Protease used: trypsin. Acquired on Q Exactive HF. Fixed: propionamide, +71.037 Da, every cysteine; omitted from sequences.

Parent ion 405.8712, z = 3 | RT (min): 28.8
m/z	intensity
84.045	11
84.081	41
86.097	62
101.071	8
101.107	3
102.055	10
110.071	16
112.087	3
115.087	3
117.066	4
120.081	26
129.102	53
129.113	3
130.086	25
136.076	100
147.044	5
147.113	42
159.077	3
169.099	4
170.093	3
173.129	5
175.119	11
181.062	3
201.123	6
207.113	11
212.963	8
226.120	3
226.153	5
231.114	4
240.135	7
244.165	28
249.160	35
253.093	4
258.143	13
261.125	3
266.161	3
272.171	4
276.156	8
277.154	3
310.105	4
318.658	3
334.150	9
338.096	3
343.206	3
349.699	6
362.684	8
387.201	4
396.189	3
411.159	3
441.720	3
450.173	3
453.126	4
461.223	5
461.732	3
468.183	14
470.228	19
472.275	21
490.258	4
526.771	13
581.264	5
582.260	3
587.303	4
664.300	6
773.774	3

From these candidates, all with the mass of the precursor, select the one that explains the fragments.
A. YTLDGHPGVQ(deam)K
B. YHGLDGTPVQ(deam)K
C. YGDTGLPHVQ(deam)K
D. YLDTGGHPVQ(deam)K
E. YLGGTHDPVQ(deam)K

YLGGTHDPVQ(deam)K (E). b and y ions matched to peaks: 3 for A, 4 for B, 3 for C, 6 for D and 9 for E.

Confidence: 0.99
Fragment ions: imm(Y) (136.076); imm(L/I) (86.097); y1-H2O (129.102); y1 (147.113); imm(K-NH3) (84.081); a2 (249.160); y1-NH3 (130.086); y4 (472.275); y9++ (470.228); imm(H) (110.071); y2-H2O (258.143); y10++ (526.771); y6++ (362.684); y2 (276.156); y9-H2O++ (461.223); int(HD) (253.093); y5 (587.303); b2 (277.154); int(GT) (159.077); imm(K) (101.107); y8++ (441.720); int(GTHD) (411.159)